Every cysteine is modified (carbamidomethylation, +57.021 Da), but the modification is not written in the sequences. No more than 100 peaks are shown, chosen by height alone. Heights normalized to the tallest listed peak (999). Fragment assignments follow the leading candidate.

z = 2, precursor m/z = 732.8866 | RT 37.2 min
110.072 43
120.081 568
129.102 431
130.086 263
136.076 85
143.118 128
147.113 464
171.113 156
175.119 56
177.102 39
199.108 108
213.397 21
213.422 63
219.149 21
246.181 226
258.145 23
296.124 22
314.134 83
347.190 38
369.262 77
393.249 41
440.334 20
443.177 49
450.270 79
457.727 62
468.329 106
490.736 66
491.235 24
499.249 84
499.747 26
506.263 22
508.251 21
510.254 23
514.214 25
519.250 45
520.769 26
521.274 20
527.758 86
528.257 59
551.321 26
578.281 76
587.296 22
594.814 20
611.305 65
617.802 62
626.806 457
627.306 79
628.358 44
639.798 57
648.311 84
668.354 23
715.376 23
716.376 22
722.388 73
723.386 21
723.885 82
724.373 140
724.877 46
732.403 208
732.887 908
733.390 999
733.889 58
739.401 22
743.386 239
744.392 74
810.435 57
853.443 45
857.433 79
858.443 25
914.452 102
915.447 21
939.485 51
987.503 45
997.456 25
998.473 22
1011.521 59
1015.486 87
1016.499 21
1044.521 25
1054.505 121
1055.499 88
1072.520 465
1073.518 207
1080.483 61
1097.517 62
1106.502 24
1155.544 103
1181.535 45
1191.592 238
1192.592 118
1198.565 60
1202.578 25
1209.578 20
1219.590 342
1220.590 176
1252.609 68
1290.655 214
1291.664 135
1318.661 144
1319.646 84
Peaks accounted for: 120.081 -> imm F; 129.102 -> y1-H2O+; 130.086 -> y1-NH3+; 147.113 -> y1+; 246.181 -> y2+; 369.262 -> b3+; 393.249 -> y3+; 440.334 -> a4+; 450.270 -> y4+; 457.727 -> b8++; 468.329 -> b4+; 499.249 -> b9-H2O++; 499.747 -> b9-H2O++ isotope; 508.251 -> b9++; 527.758 -> b10-H2O++; 528.257 -> b10-H2O++ isotope; 551.321 -> y5+; 628.358 -> b5+; 722.388 -> y7+; 723.386 -> y7+ isotope; 723.885 -> prec-H2O++; 724.373 -> prec-NH3++; 724.877 -> prec-NH3++ isotope; 732.887 -> prec++; 733.390 -> prec++ isotope; 733.889 -> prec++ 2nd isotope; 743.386 -> b6+; 744.392 -> b6+ isotope; 857.433 -> b7+; 858.443 -> b7+ isotope; 914.452 -> b8+; 915.447 -> b8+ isotope; 987.503 -> a9+; 997.456 -> y9+; 998.473 -> b9-NH3+; 1015.486 -> b9+; 1044.521 -> a10+; 1054.505 -> b10-H2O+; 1072.520 -> b10+; 1073.518 -> b10+ isotope; 1191.592 -> y11-H2O+; 1192.592 -> y11-H2O+ isotope; 1202.578 -> b11-NH3+; 1209.578 -> y11+; 1219.590 -> b11+; 1220.590 -> b11+ isotope; 1290.655 -> y12-H2O+; 1291.664 -> y12-H2O+ isotope; 1318.661 -> b12+
Likeliest peptide: RVIVCDNGTGFVK
Estimated confidence: very high
Modifications: only the fixed ones | Molecular formula: C63H105N19O19S | Precursor mass error: +2.2 ppm | From protein: Actin-related protein 2 (DPMN_071390, A0A9D3Z2V3) | Order taken from the database: R1-V2

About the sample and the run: The analysed material came from Dreissena polymorpha. Protein digestion was performed with trypsin. Instrument for these spectra: Q Exactive.